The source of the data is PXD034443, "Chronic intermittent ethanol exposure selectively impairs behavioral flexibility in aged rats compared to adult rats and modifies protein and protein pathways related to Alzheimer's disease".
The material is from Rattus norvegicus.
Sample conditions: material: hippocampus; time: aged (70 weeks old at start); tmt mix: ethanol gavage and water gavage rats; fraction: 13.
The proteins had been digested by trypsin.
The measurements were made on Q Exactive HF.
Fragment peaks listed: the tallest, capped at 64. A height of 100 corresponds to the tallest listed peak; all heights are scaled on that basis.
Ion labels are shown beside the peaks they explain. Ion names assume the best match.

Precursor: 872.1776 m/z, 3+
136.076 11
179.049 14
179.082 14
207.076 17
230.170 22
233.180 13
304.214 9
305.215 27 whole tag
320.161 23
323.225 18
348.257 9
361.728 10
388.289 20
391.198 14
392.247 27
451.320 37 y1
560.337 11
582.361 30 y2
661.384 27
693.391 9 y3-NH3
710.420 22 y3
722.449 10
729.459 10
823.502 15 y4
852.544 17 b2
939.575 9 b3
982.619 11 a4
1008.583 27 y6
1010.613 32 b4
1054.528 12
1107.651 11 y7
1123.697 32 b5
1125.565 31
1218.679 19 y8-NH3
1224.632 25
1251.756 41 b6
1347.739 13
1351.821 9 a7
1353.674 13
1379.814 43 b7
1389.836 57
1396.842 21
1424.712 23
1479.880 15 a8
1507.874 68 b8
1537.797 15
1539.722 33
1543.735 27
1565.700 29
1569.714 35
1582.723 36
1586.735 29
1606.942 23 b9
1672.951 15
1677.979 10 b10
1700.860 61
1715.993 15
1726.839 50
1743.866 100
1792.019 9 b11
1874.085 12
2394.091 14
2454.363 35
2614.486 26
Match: [TMTpro]-K[TMTpro]DSAIQQQVANLQMK[TMTpro], probability 99%
Modifications: a TMTpro tag on the N-terminus, a TMTpro tag on K1 and a TMTpro tag on K15
Calculated monoisotopic mass: 2613.5094 Da
Matched intensity: 34%
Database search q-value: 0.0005